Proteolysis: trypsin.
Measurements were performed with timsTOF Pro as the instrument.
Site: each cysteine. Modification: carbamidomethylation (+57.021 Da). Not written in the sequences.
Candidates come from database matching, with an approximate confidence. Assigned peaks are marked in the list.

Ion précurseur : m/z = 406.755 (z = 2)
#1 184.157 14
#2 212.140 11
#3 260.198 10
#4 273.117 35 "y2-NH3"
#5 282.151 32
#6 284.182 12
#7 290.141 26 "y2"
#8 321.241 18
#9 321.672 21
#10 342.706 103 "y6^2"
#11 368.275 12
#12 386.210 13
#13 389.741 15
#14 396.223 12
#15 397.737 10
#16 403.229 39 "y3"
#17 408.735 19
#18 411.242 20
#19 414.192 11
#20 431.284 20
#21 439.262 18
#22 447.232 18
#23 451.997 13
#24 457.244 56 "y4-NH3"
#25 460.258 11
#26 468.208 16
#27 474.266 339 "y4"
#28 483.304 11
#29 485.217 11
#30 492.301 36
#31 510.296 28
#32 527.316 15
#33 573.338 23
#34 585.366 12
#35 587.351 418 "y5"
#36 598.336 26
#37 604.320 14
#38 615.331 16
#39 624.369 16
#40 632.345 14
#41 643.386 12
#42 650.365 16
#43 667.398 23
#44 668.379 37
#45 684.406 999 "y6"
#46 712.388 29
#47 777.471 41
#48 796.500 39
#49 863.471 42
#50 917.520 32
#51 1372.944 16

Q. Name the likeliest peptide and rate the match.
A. KPLAIDR, very high